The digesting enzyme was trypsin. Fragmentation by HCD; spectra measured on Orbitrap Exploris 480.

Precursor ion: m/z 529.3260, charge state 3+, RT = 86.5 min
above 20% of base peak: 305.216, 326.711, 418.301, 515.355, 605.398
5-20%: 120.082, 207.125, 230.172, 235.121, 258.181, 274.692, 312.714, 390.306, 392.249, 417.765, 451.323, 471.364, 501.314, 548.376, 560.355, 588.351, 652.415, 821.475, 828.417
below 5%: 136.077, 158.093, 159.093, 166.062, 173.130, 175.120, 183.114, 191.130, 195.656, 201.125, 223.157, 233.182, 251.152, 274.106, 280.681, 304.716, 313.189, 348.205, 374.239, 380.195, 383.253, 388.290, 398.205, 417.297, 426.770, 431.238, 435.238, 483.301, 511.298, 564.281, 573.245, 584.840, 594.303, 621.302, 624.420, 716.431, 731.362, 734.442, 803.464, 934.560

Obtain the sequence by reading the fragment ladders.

The precursor at m/z 529.3260 with charge 3+ has a neutral mass of 1584.956 Da.

y series from the C-terminal end, starting value H2O + H+ (19.018):
y1 451.323: +432.305 = K(+304.21)
y2 548.376: +97.053 = P
y3 605.398: +57.022 = G
y4 734.442: +129.044 = E
y5 821.475: +87.033 = S
y6 934.560: +113.085 = L/I
Step from the last y ion to MH+: 651.40 = a stretch of undetermined residues

b series, read from the N-terminus, starting from a proton (1.007):
b1 418.301: +417.294 = L/I with the terminal +304.21
b2 515.355: +97.054 = P
b3 652.415: +137.060 = H

So the match is (+304.21)-IPHLSEGPK(+304.21), and its mass works out to 1584.948 Da. The steps do not tell L from I, so the letters chosen there are not shown by the ladders.

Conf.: high
Assignments: 451.323 y(1), 548.376 y(2), 274.692 y(2)^2, 605.398 y(3), 734.442 y(4), 821.475 y(5), 934.560 y(6), 584.840 y(8)^2, 418.301 b(1), 515.355 b(2), 652.415 b(3), 326.711 b(3)^2, 383.253 b(4)^2, 426.770 b(5)^2, 716.431 y(4)-H2O, 803.464 y(5)-H2O, 417.765 b(5)-H2O^2, 390.306 a(1), 624.420 a(3), 173.130 int(LS-CO), 183.114 int(LS-H2O), 201.125 int(LS), 207.125 int(PH-CO), 223.157 int(HL-CO), 235.121 int(PH), 251.152 int(HL), 274.106 int(SEG), 348.205 int(PHL), 435.238 int(PHLS), 564.281 int(PHLSE), 621.302 int(PHLSEG), 305.216 cleaved tag